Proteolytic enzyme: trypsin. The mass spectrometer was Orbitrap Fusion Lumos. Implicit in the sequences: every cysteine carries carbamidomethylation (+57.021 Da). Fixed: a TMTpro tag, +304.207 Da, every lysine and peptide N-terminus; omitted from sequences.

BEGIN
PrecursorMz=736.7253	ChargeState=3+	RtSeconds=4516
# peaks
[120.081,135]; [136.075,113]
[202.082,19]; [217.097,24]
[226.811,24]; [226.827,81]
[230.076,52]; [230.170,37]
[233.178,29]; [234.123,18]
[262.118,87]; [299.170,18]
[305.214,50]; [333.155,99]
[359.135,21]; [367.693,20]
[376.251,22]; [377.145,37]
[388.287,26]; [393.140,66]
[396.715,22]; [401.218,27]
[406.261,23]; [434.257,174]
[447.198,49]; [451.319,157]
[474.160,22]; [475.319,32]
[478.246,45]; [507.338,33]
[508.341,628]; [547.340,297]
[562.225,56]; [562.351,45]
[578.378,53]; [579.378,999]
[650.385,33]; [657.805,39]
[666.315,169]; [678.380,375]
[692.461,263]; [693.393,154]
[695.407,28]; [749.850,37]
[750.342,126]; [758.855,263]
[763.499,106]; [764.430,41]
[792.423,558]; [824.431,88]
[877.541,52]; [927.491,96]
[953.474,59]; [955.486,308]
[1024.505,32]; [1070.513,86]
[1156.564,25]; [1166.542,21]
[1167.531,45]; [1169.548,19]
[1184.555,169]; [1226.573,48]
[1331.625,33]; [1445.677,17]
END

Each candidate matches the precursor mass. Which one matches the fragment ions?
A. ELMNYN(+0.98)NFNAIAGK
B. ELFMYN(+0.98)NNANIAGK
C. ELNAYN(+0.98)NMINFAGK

A = ELMNYN(+0.98)NFNAIAGK. The counts of b and y ions that match are 15 for A, 8 for B and 5 for C.

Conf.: very likely
Other candidates: ELMNYNN(+0.98)FNAIAGK [long shot]
Peak assignments (top candidate): F immonium (120.081) | Y immonium (136.075) | int. N(+0.98)N-CO (202.082) | int. N(+0.98)N (230.076) | int. NF-CO (234.123) | int. NF (262.118) | int. NAI (299.170) | intact tag (305.214) | int. FNA (333.155) | int. N(+0.98)NF (377.145) | int. NYN(+0.98) (393.140) | a1 (406.261) | b1 (434.257) | int. NFNA (447.198) | y1 (451.319) | y2 (508.341) | b2 (547.340) | y3-NH3 (562.351) | y3 (579.378) | a3 (650.385) | b3 (678.380) | y4 (692.461) | y5 (763.499) | a4 (764.430) | b4 (792.423) | y6 (877.541) | a5 (927.491) | b5 (955.486) | b6 (1070.513) | a7 (1156.564) | b7-H2O (1166.542) | b7-NH3 (1167.531) | b7 (1184.555) | b8 (1331.625) | b9 (1445.677)